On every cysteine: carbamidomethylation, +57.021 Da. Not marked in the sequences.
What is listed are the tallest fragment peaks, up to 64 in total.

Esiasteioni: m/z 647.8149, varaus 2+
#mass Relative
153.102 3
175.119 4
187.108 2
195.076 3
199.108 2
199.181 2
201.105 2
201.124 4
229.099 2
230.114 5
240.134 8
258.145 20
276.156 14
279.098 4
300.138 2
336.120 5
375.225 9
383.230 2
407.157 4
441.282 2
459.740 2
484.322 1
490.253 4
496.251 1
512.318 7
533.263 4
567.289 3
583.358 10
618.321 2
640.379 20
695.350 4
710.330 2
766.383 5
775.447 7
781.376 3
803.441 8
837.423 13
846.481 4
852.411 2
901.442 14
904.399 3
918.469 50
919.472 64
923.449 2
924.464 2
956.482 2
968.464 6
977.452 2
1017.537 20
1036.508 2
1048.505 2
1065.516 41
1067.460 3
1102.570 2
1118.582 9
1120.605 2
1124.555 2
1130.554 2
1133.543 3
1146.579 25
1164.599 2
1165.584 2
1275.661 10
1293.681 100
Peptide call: TQPMAAQAASYR
P(correct): 0.99
Mods: none
Molecular formula: C54H87N17O18S
Calculated mass: 1293.6136 Da
Precursor mass error: +1.3 ppm
Backbone bonds with an ion: 8 of 11
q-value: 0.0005
Protein: RNA-binding protein 14 (Rbm14, Q8C2Q3)
Precursor neutral mass: 1293.615 Da
Ion assignments:
- 175.119: y1
- 230.114: b2
- 496.251: y4
- 533.263: y10++
- 567.289: y5
- 695.350: y6
- 710.330: b7-H2O
- 766.383: y7
- 837.423: y8
- 852.411: b9-H2O
- 968.464: y9
- 1065.516: y10

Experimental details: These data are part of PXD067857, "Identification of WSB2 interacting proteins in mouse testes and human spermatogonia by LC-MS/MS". Organisms in this study: Homo sapiens and Mus musculus. Sample details: material: testis lysate; treatment: control IgG pull-down. Proteolytic enzyme: trypsin. What were the spectra measured on? Orbitrap Fusion Lumos. The peak lists were processed by MaxQuant, which moves fragments of known charge to their 1+ m/z.